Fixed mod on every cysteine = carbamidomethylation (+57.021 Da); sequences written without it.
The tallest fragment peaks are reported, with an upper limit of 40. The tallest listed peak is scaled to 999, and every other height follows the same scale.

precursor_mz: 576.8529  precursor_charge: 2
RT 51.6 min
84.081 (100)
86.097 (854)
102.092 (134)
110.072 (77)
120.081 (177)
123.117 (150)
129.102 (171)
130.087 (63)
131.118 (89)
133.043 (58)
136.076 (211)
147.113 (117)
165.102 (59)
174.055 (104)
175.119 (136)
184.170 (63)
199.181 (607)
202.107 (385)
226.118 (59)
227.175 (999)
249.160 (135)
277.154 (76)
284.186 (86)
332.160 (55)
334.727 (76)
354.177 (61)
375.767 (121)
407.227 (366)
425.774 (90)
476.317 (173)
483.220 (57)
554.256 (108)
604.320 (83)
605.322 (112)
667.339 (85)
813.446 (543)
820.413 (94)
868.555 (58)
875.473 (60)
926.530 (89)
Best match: ILIPQQEAIK - 90%
Modified residues: none
Calculated mass: 1151.6914 Da
Precursor mass error: -0.1 ppm
Explained intensity: 60%
Protein: FYVE-type domain-containing protein (Esi_0399_0007, D7G093)
Protein's organism: Ectocarpus siliculosus
Measured neutral mass: 1151.691 Da
Fragment annotation: 84.081 = immonium K-NH3, 86.097 = immonium L/I, 129.102 = y1-H2O, 130.087 = y1-NH3, 147.113 = y1, 199.181 = a2, 226.118 = PQ internal, 227.175 = b2, 354.177 = PQQ internal, 407.227 = y7++, 483.220 = PQQE internal, 554.256 = PQQEA internal, 667.339 = PQQEAI internal, 813.446 = y7, 926.530 = y8

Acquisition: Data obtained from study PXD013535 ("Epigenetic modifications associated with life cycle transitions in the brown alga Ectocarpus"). This one is from Ectocarpus siliculosus. The digesting enzyme was trypsin. MS2 spectra: HCD, acquired on Q Exactive HF-X.